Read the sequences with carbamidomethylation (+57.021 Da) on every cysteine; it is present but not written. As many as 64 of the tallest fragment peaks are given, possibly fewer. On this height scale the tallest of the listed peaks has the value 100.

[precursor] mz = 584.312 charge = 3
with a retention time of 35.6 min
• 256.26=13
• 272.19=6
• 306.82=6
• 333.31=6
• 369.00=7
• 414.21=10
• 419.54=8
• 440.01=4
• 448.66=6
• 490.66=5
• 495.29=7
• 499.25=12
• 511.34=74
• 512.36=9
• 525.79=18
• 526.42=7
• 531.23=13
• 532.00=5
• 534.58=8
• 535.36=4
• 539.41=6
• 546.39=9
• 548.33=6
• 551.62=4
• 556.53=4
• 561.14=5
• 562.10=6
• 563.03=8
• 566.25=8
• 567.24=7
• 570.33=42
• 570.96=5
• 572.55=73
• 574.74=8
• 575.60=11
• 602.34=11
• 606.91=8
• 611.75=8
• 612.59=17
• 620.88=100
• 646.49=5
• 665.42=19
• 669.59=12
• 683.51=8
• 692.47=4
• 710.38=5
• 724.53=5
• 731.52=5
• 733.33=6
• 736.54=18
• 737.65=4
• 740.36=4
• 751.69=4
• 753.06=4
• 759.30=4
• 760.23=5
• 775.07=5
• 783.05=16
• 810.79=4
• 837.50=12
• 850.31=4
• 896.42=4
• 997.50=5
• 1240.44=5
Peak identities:
m/z 272.19: y2
m/z 414.21: y4
m/z 511.34: y5
m/z 256.26: y5^2
m/z 612.59: y6
m/z 306.82: y6^2
m/z 683.51: y7
m/z 495.29: b5
m/z 710.38: b7
m/z 896.42: b8
m/z 997.50: b9
m/z 499.25: b9^2
m/z 570.33: b11^2
m/z 620.88: b12^2
m/z 665.42: y7-18
m/z 736.54: y8-18
m/z 837.50: y9-18
m/z 783.05: y15-18^2
m/z 692.47: b7-18
m/z 525.79: b10-18^2
m/z 669.59: b13^2 or y13-18^2
m/z 512.36: y5 M+1
m/z 737.65: y8-18 M+1
First choice: PAVQVNTWTAATPAAPR (confident)
Chemical formula: C78H123N23O23; Monoisotopic mass: 1749.9162 Da; Matched intensity: 57%; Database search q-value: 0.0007; Observed mass: 1749.914 Da; Residues the ladder does not order: P1-V5, N6-T7, P16-R17

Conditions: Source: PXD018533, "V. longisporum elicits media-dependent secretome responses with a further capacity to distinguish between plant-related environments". Species: Verticillium longisporum. Sample details: strain: Vl43; material: culture supernatant (exoproteome); medium: simulated xylem medium; time: 4 days in test medium after 4 days pre-culture. Enzymatic digestion was performed using trypsin. The measurements used LTQ Orbitrap Velos as the mass spectrometer and CID for fragmentation. Fragment masses are of low resolution, good to about 0.5 m/z.